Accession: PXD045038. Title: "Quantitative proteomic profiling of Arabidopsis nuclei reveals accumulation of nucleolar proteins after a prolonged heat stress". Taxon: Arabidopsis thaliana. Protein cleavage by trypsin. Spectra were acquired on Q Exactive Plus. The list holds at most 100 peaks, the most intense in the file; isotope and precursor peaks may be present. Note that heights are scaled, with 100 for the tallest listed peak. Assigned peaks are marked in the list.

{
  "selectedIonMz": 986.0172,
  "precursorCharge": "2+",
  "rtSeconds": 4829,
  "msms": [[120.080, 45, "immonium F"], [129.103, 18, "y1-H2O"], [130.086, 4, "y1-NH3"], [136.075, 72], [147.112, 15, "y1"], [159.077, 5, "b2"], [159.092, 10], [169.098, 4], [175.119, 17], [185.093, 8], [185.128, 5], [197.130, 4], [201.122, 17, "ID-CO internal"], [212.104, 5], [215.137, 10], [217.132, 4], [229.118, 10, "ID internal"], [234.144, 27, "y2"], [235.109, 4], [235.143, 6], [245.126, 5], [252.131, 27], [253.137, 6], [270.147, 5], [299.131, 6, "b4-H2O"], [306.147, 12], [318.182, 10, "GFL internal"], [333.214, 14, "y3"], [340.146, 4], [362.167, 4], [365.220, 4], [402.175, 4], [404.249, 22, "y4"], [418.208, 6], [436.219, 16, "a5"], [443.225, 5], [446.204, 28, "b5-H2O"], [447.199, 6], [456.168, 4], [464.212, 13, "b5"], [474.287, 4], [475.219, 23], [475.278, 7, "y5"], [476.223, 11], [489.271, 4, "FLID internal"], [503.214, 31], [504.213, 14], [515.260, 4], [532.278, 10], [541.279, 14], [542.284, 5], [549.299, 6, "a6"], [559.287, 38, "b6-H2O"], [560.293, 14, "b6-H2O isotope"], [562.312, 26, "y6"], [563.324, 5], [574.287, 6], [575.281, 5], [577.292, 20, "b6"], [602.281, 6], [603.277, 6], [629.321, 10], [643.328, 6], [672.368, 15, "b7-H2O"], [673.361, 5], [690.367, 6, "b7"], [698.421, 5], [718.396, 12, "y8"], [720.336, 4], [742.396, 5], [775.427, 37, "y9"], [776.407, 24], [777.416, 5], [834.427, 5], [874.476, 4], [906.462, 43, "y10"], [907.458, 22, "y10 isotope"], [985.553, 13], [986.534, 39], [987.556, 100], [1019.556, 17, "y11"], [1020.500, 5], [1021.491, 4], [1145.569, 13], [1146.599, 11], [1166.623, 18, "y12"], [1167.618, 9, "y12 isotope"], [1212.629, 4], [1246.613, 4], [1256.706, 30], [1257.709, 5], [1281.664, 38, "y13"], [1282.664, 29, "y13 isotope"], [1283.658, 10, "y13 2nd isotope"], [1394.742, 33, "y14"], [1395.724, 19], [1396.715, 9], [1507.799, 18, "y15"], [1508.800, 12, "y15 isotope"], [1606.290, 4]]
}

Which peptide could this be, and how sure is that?
* TGTGFLIDFLMGGVSAAVSK - almost certain

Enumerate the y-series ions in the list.
y1, y2, y3, y4, y5, y6, y8, y9, y10, y11, y12, y13, y14 and y15.

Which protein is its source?
ADP,ATP carrier protein 3, mitochondrial (AAC3, O49447), residues 75 to 94.

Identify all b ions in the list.
b2, b5, b6 and b7.

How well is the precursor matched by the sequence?
The error is +0.8 ppm, given a calculated m/z of 986.0164.